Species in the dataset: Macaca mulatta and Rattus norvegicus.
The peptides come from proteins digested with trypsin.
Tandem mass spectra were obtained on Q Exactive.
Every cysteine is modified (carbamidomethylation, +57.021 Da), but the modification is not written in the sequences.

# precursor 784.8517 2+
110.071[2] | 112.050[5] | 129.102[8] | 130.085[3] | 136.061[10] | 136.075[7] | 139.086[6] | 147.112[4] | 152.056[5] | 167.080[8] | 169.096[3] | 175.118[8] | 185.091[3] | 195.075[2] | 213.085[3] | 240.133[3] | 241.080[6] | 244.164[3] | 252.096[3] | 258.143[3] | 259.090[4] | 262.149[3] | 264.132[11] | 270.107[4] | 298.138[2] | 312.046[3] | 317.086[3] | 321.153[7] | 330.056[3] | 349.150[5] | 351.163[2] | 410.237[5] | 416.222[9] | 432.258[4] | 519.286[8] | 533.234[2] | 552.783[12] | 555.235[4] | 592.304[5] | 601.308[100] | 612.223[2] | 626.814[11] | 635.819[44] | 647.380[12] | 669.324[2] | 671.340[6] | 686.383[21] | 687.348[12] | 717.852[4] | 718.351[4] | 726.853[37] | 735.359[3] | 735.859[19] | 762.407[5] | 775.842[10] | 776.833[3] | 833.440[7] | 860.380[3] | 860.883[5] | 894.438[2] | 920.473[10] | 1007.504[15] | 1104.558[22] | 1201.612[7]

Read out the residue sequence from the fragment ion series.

The precursor ion (m/z 784.8517, charge 2+) has a neutral mass of 1567.689 Da.

y series, C-terminal end first, starting from the mass of water plus a proton (19.018):
y1 175.118: +156.100 = R
y2 262.149: +87.031 = S
y4 432.258: +170.109 = possibly A + V, or G + L/I (order not shown)
y5 519.286: +87.028 = S
y6 647.380: +128.094 = K
y7 762.407: +115.027 = D
y8 833.440: +71.033 = A
y9 920.473: +87.033 = S
y10 1007.504: +87.031 = S
y11 1104.558: +97.054 = P
y12 1201.612: +97.054 = P
Difference between MH+ and the last y ion: 367.08 = an open gap

That gives <367.08>PPSSADKS<170.109>SR; these steps do not settle the rest.

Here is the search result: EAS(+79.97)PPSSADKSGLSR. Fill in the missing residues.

367.08 Da is EAS(+79.97), whose residues add up to 367.078.
170.109 Da is GL, whose residues add up to 170.106.
Its calculated mass is 1567.688 Da, and the precursor gives 1567.689.

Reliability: confident, 99%
Peak identities:
- internal PS-H2O, 167.080
- y1, 175.118
- internal PS, 185.091
- internal SGL-H2O, 240.133
- internal SGL, 258.143
- y2, 262.149
- b3-H3PO4, 270.107
- y4, 432.258
- y5, 519.286
- y11(2+), 552.783
- internal PPSSAD, 555.235
- y12-H2O(2+), 592.304
- y12(2+), 601.308
- y13-H3PO4(2+), 635.819
- y6, 647.380
- y14-H3PO4(2+), 671.340
- p-H3PO4(2+), 735.859
- y7, 762.407
- p-H2O(2+), 775.842
- y8, 833.440
- y9, 920.473
- y10, 1007.504
- y11, 1104.558
- y12, 1201.612